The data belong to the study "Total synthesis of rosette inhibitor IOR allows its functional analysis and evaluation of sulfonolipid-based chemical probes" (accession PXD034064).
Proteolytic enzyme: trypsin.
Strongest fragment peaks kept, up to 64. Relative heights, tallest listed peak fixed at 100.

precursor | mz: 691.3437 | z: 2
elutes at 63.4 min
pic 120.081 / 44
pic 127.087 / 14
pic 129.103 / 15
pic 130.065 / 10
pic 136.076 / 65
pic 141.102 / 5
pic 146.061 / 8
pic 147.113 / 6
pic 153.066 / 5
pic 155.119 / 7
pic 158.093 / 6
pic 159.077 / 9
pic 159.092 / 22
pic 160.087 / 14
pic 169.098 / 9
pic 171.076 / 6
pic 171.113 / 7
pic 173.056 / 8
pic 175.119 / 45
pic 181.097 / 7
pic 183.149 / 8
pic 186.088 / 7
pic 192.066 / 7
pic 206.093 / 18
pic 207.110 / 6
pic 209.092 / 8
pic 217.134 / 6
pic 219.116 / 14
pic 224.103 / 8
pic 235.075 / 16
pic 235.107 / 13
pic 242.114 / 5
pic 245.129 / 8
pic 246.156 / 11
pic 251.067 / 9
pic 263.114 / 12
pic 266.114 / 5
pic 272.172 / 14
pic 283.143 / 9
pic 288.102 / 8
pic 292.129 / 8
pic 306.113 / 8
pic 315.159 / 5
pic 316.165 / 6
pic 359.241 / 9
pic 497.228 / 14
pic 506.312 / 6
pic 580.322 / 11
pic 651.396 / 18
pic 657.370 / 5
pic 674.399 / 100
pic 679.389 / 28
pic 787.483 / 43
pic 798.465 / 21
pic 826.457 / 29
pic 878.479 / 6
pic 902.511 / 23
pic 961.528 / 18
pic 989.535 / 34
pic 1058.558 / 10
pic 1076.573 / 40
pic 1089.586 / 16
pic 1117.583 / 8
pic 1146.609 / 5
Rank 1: ASM(ox)SSDLPAFLAR
ID confidence: 0.99
Elemental formula: C59H96N16O20S
Cleavages seen: 10 of 12
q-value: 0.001
From protein: Tryptophan synthase (PTSG_03521, F2U5U9)
Measured neutral mass: 1380.673 Da
Annotated peaks:
y6	674.399
y1	175.119
immonium F	120.081
y7	787.483
y10	1076.573
y9	989.535
y8	902.511
SM(ox) internal	235.075
y2	246.156
y10-H2O	1058.558
PA internal	169.098
y3	359.241
b2	159.077
b3-H2O	288.102
b3	306.113
y1-NH3	158.093
y4	506.312
PAF internal	316.165
b3-CH4SO	242.114
y6-NH3	657.370
PA-CO internal	141.102